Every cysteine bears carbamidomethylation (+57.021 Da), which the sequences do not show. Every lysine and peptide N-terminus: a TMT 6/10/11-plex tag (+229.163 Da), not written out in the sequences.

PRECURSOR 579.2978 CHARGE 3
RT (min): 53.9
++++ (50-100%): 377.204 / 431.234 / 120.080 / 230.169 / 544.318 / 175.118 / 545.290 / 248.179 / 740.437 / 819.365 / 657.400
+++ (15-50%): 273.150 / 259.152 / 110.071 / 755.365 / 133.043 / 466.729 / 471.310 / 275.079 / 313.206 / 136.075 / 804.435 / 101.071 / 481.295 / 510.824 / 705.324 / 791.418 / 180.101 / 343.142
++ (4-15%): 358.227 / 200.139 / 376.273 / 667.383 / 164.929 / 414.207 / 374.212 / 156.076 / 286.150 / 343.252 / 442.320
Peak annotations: 101.071 = immonium Q | 133.043 = immonium C(cam) | 175.118 = y1 | 230.169 = tag ion | 275.079 = internal CN | 286.150 = y2-NH3 | 374.212 = y3 | 377.204 = b1 | 414.207 = y4-NH3 | 431.234 = y4 | 481.295 = b3-CH4SO | 544.318 = y5 | 545.290 = b3 | 657.400 = y6 | 705.324 = b4 | 740.437 = y7-CH4SO | 755.365 = b5-CH4SO | 804.435 = y7 | 819.365 = b5
Candidates, best first:
  M[+15.9949]PACNIM[+15.9949]LLGAQR | 99%
Precursor error: -3.8 ppm; Intensity explained: 62%; Cleavages seen: 10 of 12; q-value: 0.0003; Protein match: U4/U6 small nuclear ribonucleoprotein Prp31 (Prpf31, Q8CCF0); Protein positions: 244-256; Protein's organism: Mus musculus; Measured neutral mass: 1734.872 Da; Stretches of unproven order: P2-A3, A11-Q12

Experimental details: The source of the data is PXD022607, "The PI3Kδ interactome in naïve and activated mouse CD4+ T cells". The origin of the sample is Mus musculus. Streptavidin pull-down of p110δ-AviTag or control from lysates; in-gel trypsin digestion; TMT10plex labelling; high-pH reversed-phase fractionation; nLC-MS/MS on Q Exactive Plus with HCD. Conditions of this sample: material: CD4+ T cell blasts; extract: streptavidin affinity purification; mixed: p110δ-AviTag vs control pull-down, unstimulated vs TCR-stimulated. The digest was prepared with trypsin. Instrument used: Q Exactive Plus. Fragmentation used: HCD.